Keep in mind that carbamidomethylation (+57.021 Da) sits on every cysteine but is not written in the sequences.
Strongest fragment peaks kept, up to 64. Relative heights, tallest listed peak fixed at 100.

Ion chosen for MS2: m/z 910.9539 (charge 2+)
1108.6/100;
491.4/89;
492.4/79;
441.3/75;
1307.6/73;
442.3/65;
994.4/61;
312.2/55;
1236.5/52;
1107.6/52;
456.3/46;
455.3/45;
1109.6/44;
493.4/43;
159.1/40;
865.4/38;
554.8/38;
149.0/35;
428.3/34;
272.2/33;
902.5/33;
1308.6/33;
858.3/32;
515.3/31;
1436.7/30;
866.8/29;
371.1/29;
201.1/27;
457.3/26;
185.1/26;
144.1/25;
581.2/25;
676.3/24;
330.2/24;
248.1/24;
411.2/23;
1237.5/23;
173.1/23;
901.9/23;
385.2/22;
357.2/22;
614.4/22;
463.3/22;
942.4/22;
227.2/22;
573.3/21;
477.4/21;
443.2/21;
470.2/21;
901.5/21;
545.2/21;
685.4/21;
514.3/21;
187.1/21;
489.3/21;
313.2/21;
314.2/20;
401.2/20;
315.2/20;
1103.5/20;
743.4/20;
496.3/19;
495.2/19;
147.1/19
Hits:
1) LASLEAELEQCSEITK (0.99)
PTMs: only the fixed ones
Precursor mass error: +3.2 ppm
Matched intensity: 28%
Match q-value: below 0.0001
Observed mass: 1819.893 Da
Order not shown by the fragments: L1-A2, Q10-I14
Interpreted peaks: 147.1 [y1], 185.1 [b2], 248.1 [y2], 272.2 [b3], 357.2 [a4], 385.2 [b4], 496.3 [b5-H2O], 514.3 [b5], 545.2 [y9-H2O++], 865.4 [y7], 901.9 [precursor-H2O++], 994.4 [y8], 1107.6 [y9], 1236.5 [y10], 1237.5 [y10 isotope], 1307.6 [y11], 1308.6 [y11 isotope], 1436.7 [y12]

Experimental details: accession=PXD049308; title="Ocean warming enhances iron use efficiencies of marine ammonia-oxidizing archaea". Species sampled: Nitrosopumilus maritimus SCM1. Conditions of this sample: strain: SCM1; material: whole cells; medium: trace metal clean medium with 1 mM ammonia. Proteins were cut into peptides with trypsin. Run on Orbitrap Fusion. Low-resolution MS/MS; allow 0.5 m/z on fragment masses.